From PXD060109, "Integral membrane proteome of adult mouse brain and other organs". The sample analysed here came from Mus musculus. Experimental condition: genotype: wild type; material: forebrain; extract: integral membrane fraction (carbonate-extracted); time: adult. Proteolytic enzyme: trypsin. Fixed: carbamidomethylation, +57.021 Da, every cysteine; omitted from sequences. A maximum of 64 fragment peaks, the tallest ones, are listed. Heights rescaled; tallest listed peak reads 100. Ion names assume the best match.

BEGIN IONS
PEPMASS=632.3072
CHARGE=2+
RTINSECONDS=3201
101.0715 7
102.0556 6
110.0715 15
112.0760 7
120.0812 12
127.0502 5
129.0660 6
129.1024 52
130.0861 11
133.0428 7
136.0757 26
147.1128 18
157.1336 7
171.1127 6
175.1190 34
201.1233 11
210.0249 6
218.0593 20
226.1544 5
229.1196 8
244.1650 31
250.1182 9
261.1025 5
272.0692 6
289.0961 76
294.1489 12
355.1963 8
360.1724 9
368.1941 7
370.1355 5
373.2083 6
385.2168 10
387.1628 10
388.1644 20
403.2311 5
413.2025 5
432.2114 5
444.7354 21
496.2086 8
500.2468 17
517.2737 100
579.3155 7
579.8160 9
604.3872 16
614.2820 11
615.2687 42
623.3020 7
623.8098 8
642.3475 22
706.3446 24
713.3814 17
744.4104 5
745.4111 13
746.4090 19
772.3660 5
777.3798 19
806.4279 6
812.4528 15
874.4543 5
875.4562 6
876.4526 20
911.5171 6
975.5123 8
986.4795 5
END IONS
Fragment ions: 147.1128 -> y1 +K, 294.1489 -> y2 +M(ox), 496.2086 -> y4 +SD, 706.3446 -> y6 +PI, 777.3798 -> y7 +A, 876.4526 -> y8 +V, 975.5123 -> y9 +V, 218.0593 -> b2 +CG, 289.0961 -> b3 +A, 388.1644 -> b4 +V, 129.1024 -> y1-H2O, 130.0861 -> y1-NH3, 432.2114 -> y4-CH4SO, 642.3475 -> y6-CH4SO, 713.3814 -> y7-CH4SO, 812.4528 -> y8-CH4SO, 911.5171 -> y9-CH4SO, 133.0428 -> a1, 261.1025 -> a3, 360.1724 -> a4, 623.3020 -> p-H2O^2, 413.2025 -> int. PISD
Call: CGAVVAPISDM(ox)K
Conf.: 99%
Molecular formula: C52H90N14O18S2
Calculated mass: 1262.5999 Da
Mass error: -0.0 ppm
Intensity explained: 41%
Cleavages seen: 8 of 11
Precursor neutral mass: 1262.600 Da
Residues whose order the peaks leave open: C1-G2, P7-I8, S9-D10